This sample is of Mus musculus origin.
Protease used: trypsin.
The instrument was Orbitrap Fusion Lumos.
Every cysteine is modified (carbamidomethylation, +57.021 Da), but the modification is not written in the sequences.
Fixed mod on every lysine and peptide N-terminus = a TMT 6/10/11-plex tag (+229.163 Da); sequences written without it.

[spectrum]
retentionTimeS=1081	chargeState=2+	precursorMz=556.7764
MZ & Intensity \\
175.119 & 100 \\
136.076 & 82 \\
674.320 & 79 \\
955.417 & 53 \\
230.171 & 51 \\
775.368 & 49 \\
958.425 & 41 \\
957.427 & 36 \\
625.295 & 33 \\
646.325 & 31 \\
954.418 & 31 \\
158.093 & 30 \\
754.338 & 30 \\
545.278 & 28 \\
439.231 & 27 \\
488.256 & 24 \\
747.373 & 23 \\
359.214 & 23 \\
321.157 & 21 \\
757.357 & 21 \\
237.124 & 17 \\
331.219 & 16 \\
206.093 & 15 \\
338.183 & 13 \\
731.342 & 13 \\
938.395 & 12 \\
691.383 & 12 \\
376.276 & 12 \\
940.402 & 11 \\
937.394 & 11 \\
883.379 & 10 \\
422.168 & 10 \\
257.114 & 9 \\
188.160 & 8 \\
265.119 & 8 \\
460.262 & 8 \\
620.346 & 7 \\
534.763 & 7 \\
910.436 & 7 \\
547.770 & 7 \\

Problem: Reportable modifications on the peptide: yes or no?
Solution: No.

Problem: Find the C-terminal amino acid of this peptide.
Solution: Arginine, written R.

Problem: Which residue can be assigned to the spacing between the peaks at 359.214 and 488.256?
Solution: Gap: 129.042 | Match: glutamate (E) | Residue mass: 129.043

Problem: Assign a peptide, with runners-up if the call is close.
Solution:
1. EEGETYR [firm, 99%]

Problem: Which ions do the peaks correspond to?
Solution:
136.076  Y immonium
158.093  y1-NH3
175.119  y1
230.171  cleaved tag
237.124  int TY-CO
265.119  int TY
321.157  y2-NH3
331.219  a1
338.183  y2
359.214  b1
439.231  y3
460.262  a2
488.256  b2
545.278  b3
547.770  precursor-H2O²⁺
625.295  y5
646.325  a4
674.320  b4
747.373  a5
754.338  y6
757.357  b5-H2O
775.368  b5

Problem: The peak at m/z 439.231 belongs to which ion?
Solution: The identity of the m/z 439.231 peak is y3: the last 3 residues (TYR), charge 1+.

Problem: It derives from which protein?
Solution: von Willebrand factor A domain-containing protein 8 (Vwa8, Q8CC88), residues 1222 to 1228.

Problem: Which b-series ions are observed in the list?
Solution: b1, b2, b3, b4 and b5.

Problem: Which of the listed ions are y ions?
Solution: y1, y2, y3, y5 and y6.